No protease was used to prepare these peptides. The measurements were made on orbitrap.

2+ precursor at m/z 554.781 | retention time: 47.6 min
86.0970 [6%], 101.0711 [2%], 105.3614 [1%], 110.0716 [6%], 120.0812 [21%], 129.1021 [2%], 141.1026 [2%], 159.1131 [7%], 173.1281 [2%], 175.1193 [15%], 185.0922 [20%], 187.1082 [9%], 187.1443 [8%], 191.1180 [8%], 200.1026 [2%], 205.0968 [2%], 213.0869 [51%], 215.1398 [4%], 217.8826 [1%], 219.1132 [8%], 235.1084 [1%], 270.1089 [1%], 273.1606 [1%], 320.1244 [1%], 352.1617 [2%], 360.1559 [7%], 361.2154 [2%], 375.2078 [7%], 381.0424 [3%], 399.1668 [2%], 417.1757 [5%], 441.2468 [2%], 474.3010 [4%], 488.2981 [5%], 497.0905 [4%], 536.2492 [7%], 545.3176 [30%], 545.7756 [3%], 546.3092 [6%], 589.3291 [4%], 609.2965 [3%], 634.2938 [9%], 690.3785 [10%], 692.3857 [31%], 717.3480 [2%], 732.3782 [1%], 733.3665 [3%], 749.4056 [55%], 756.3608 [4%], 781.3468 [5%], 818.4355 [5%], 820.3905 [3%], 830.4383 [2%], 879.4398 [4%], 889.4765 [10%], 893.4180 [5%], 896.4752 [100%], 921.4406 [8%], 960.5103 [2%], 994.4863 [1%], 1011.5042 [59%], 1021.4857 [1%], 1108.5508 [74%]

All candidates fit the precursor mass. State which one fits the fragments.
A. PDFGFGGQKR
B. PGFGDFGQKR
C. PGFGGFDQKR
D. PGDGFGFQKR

The peptide is PDFGFGGQKR (A). How many b and y ions does each candidate match? 12 for A, 3 for B, 3 for C and 3 for D.

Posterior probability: 0.99
Fragment matches: 896.4752 is y8, 1108.5508 is precursor, 1011.5042 is y9, 749.4056 is y7, 213.0869 is b2, 692.3857 is y6, 545.3176 is y5, 120.0812 is imm(F), 185.0922 is a2, 175.1193 is y1, 360.1559 is b3, 375.2078 is y7++, 417.1757 is b4, 488.2981 is y4, 879.4398 is y8-NH3, 545.7756 is precursor-H2O++, 205.0968 is internal FG, 399.1668 is b4-H2O, 101.0711 is imm(Q), 732.3782 is y7-NH3, 994.4863 is y9-NH3, 273.1606 is y5++, 320.1244 is internal DFG